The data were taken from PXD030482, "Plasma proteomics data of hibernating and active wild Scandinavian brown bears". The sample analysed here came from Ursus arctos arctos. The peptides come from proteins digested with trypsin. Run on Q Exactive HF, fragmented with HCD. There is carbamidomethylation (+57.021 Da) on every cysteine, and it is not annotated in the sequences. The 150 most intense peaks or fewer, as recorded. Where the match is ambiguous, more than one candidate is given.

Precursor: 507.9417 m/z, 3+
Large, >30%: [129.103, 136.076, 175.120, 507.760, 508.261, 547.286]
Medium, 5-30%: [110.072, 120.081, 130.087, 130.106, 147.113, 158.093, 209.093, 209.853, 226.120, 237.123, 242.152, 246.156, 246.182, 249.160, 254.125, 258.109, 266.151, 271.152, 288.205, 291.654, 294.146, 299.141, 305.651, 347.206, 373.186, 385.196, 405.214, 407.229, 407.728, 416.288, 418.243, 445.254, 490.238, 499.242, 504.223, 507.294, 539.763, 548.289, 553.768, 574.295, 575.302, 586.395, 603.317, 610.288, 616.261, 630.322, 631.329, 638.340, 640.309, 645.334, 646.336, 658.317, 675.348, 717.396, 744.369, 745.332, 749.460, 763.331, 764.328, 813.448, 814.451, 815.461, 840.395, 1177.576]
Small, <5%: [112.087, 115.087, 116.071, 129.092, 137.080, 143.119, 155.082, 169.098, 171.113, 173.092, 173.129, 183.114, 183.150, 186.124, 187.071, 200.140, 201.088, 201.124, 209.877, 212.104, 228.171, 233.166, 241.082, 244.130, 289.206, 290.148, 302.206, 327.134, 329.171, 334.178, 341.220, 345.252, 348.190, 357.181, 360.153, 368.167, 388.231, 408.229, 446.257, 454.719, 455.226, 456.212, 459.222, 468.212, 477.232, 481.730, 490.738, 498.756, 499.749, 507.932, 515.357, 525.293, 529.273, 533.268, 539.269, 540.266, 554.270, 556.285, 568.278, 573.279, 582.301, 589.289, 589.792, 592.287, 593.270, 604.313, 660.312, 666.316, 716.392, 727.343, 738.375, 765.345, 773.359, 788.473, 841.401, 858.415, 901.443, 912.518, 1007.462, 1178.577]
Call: DKQTHYYAVAVVK
Match probability: 0.99
PTMs: none; Elemental formula: C70H108N18O20; Calculated monoisotopic mass: 1520.7987 Da; Precursor mass error: +3.0 ppm; Matched intensity: 28%; Residues the ladder does not order: D1-K2, Q3-T4
Explained peaks: 110.072 = imm. H, 129.103 = y1-18, 130.087 = y1-17, 130.106 = y1-18 iso1, 136.076 = imm. Y, 137.080 = imm. Y iso1, 147.113 = y1, 173.129 = y3^2, 226.120 = b2-18, 228.171 = y2-18, 237.123 = b4^2, 242.152 = int AVA, 244.130 = b2, 246.182 = y2, 305.651 = b5^2, 334.178 = int YAV, 341.220 = int AVAV, 345.252 = y3, 405.214 = int YAVA, 416.288 = y4, 455.226 = b4-18, 456.212 = b4-17, 515.357 = y5, 525.293 = y9^2, 553.768 = b9^2, 554.270 = b9^2 iso1, 582.301 = a5, 586.395 = y6, 589.289 = b10^2, 589.792 = b10^2 iso1, 592.287 = b5-18, 593.270 = b5-17, 610.288 = b5, 749.460 = y7, 773.359 = b6, 912.518 = y8, 1007.462 = b8, 1177.576 = b10, 1178.577 = b10 iso1